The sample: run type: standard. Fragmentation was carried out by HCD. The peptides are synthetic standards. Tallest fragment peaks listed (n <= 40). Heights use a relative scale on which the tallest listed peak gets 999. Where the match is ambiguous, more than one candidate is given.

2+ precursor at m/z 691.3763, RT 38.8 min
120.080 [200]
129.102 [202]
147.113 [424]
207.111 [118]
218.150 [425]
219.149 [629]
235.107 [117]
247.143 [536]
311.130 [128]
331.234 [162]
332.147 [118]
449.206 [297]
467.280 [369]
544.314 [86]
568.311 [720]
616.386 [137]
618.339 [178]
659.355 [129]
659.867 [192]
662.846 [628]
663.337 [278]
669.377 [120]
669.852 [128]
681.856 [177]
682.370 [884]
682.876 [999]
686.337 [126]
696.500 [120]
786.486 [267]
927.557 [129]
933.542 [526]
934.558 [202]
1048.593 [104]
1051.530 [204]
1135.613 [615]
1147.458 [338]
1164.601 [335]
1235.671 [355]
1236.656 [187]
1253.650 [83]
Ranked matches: {"FVSDFGLREIAK": "99%"}
Modified residues: none
Elemental formula: C64H100N16O18
Bonds covered: 8 of 11
Order taken from the database: F1-V2, G6-L7, R8-E9
Peak identities: 120.080 (immonium F), 129.102 (y1-H2O), 147.113 (y1), 218.150 (y2), 219.149 (a2), 247.143 (b2), 331.234 (y3), 449.206 (b4), 467.280 (y8²⁺), 568.311 (y10²⁺), 616.386 (y5), 682.370 (precursor-H2O²⁺), 682.876 (precursor-NH3²⁺), 786.486 (y7), 933.542 (y8), 1048.593 (y9), 1051.530 (b9), 1135.613 (y10), 1164.601 (b10)